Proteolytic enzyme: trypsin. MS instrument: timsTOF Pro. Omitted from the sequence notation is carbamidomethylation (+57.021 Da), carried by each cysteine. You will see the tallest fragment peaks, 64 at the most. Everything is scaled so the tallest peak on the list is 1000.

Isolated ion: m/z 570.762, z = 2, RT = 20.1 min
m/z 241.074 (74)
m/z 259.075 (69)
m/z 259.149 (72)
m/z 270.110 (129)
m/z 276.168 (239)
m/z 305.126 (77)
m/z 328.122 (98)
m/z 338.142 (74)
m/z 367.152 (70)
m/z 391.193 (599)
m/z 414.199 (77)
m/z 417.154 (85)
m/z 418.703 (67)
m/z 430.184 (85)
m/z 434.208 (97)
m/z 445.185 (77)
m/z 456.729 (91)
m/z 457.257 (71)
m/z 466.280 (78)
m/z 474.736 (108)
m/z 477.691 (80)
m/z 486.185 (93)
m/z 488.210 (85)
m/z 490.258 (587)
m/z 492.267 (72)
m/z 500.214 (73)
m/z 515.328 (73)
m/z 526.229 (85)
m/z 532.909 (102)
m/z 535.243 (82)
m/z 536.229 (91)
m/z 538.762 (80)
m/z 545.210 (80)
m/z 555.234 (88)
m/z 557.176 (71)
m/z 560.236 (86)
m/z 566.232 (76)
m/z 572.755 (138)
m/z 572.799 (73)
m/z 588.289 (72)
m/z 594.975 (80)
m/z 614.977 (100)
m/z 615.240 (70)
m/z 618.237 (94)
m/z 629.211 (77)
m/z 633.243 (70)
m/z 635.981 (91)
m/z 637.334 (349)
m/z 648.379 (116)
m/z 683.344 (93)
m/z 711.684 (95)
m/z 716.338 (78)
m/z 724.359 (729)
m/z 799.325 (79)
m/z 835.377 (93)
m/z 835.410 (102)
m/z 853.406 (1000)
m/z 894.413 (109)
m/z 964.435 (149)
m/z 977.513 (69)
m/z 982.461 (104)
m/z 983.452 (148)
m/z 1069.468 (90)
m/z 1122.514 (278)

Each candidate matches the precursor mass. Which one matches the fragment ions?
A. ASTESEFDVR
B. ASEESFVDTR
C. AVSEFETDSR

B

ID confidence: very high, 99%
Peak assignments: 270.110 [b3-H2O], 276.168 [y2], 391.193 [y3], 417.154 [b4], 486.185 [b5-H2O], 490.258 [y4], 526.229 [y9-H2O²⁺], 535.243 [y9²⁺], 633.243 [b6-H2O], 637.334 [y5], 724.359 [y6], 835.410 [y7-H2O], 853.406 [y7], 964.435 [y8-H2O], 982.461 [y8], 1069.468 [y9]